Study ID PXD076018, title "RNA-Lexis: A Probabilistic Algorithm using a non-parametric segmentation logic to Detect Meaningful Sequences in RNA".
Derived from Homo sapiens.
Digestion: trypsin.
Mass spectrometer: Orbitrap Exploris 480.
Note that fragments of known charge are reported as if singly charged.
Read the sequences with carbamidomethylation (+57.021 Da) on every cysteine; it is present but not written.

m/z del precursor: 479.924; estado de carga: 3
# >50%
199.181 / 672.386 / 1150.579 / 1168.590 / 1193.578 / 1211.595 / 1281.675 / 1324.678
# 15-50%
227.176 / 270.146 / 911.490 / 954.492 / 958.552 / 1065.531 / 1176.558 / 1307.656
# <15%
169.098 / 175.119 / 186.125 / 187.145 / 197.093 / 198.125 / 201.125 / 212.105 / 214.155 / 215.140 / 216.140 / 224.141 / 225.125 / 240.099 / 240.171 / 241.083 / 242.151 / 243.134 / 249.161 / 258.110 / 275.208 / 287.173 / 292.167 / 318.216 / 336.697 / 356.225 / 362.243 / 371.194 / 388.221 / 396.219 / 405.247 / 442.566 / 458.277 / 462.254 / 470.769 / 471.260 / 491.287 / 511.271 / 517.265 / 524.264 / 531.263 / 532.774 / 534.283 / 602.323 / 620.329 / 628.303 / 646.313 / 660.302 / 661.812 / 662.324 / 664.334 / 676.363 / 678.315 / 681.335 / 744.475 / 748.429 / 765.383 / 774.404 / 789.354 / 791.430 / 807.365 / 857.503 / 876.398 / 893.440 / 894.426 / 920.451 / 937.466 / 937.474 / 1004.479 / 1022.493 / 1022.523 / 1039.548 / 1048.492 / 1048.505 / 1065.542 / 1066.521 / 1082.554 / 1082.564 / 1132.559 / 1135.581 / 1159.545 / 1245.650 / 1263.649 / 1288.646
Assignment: LLEQYK(+43.01)EESKK
How sure: moderate
Also possible: LLEQYKEESK(+43.01)K [very low]
The doubt is over which residue is modified.
From protein: Heterogeneous nuclear ribonucleoprotein U (HNRNPU, Q00839)
Protein positions: 665-675
Taxon: Homo sapiens
Fragment matches (first sequence):
275.208 y2
362.243 y3
491.287 y4
620.329 y5
791.430 y6
396.219 y6^2
954.492 y7
1082.554 y8
1211.595 y9
1324.678 y10
227.176 b2
356.225 b3
602.323 y5-H2O
774.404 y6-NH3
937.466 y7-NH3
1065.531 y8-NH3
532.774 y8-H2O^2
1193.578 y9-H2O
1307.656 y10-NH3
199.181 a2
371.194 internal LEQ